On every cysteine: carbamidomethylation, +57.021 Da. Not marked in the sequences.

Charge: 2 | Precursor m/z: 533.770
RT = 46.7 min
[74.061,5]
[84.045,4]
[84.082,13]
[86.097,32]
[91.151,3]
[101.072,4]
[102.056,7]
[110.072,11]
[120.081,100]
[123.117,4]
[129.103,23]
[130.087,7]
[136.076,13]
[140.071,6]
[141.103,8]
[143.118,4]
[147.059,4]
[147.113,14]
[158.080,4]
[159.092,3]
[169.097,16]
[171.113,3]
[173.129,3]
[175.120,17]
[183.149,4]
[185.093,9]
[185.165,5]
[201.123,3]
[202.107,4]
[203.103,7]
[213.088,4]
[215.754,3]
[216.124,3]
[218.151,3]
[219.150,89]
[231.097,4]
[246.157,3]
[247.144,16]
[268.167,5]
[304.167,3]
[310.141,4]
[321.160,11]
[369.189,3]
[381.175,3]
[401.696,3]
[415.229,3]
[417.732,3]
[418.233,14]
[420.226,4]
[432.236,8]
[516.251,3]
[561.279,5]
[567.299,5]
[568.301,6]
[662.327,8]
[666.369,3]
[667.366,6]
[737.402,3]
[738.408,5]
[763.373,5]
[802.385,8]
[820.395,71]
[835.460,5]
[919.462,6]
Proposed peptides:
  FVGTTEWAR	99%
Modified residues: none; Formula: C49H71N13O14; Monoisotopic mass: 1065.5243 Da; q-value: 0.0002; Species: Ectocarpus siliculosus; Measured neutral mass: 1065.525 Da
Identified fragments:
74.061: imm T
84.045: imm E-H2O
102.056: imm E
120.081: imm F
159.092: imm W
175.120: y1
185.093: TT-H2O internal
203.103: TT internal
213.088: TE-H2O internal
219.150: a2
231.097: TE internal
246.157: y2
247.144: b2
304.167: b3
401.696: y7-H2O++
432.236: y3
561.279: y4
662.327: y5
763.373: y6
802.385: y7-H2O
820.395: y7
919.462: y8

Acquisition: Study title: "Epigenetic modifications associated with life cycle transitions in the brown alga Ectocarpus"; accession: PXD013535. This one is from Ectocarpus siliculosus. Experimental condition: strain: Ec32; material: histones from isolated nuclei; extract: acid-extracted histones, SDS-PAGE gel band, protease digest. Protease: trypsin. Acquisition: HCD on Q Exactive HF-X.